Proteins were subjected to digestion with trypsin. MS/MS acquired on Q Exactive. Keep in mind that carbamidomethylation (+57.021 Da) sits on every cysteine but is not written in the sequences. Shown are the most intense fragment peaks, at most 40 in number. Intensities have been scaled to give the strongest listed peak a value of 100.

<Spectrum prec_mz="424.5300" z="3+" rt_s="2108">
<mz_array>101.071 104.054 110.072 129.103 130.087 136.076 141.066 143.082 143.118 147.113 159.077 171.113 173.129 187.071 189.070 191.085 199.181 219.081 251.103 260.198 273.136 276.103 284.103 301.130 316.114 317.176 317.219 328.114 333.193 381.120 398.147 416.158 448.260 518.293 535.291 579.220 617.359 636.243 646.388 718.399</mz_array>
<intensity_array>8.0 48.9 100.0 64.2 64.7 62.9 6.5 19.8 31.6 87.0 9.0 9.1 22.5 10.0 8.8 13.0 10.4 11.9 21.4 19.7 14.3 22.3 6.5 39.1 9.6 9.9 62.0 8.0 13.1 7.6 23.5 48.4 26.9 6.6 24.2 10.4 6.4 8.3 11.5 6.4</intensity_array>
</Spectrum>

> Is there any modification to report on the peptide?
Negative.

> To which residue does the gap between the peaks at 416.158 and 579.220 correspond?
Observed difference: 163.062. Matching residue: tyrosine (Y). Residue mass: 163.063.

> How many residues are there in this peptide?
11 residues.

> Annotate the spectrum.
147.113 [y1], 260.198 [y2], 317.219 [y3], 448.260 [y4], 535.291 [y5], 416.158 [b3], 579.220 [b4], 636.243 [b5], 129.103 [y1-18], 130.087 [y1-17], 398.147 [b3-18], 251.103 [a2], 141.066 [int GT-18], 143.118 [int GL-28], 159.077 [int GT], 171.113 [int GL], 189.070 [int MG], 191.085 [int SM-28], 219.081 [int SM], 273.136 [int YH-28], 276.103 [int SMG], 301.130 [int YH], 104.054 [Imm-M], 110.072 [Imm-H], 136.076 [Imm-Y]

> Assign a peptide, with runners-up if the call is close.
{"DYHYGTSMGLK": "confident, 99%"}

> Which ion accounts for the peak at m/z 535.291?
The ion y5 accounts for m/z 535.291: the last 5 residues (SMGLK), charge 1+.

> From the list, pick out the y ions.
y1, y2, y3, y4 and y5.

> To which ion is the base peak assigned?
m/z 110.072 = Imm-H; the immonium ion of histidine.

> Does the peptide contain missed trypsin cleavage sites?
There are none.